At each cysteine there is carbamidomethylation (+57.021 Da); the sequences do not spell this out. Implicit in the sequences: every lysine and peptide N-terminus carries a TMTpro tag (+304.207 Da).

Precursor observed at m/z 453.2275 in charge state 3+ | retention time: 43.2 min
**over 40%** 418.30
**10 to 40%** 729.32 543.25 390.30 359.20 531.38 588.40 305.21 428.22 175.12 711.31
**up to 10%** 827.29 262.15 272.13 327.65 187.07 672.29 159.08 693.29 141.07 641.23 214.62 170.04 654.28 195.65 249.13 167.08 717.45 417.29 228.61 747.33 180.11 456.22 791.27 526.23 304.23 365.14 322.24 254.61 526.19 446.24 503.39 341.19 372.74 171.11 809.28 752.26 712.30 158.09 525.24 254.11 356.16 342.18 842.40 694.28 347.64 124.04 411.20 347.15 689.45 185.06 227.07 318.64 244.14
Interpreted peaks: 158.09 is y1-NH3, 159.08 is internal GE-CO, 171.11 is internal IG, 175.12 is y1, 180.11 is y3++, 187.07 is internal GE, 214.62 is y4-H3PO4++, 244.14 is y2-H2O, 262.15 is y2, 272.13 is y5-H3PO4++, 305.21 is tag ion, 341.19 is y3-H2O, 342.18 is y3-NH3, 359.20 is y3, 390.30 is a1, 418.30 is b1, 428.22 is y4-H3PO4, 503.39 is a2, 531.38 is b2, 543.25 is y5-H3PO4, 588.40 is b3, 641.23 is y5, 672.29 is y6-H3PO4, 689.45 is a4, 717.45 is b4, 729.32 is y7-H3PO4, 752.26 is y6-H2O, 809.28 is y7-H2O, 827.29 is y7, 842.40 is y8-H3PO4
Candidates, best first:
  IIGEDS(ph)PSR [almost certain, 99%]
PTMs: phosphorylation on S6
Elemental formula: C48[13C]7H94N13[15N]2O22P
Share of listed intensity explained: 79%
Bond coverage: 7 of 8
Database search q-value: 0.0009
Protein: Nuclear receptor corepressor 2 (NCOR2, Q9Y618)
Taxon: Homo sapiens
Precursor neutral mass: 1356.661 Da

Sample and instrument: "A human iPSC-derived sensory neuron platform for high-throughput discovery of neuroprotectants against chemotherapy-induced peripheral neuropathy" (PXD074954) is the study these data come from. Species of origin: Homo sapiens. Sample details: run type: fraction series; extract: Fe-NTA phosphopeptide enrichment; fraction: 2. Digestion was done with trypsin. Run on Orbitrap Ascend, fragmented with HCD.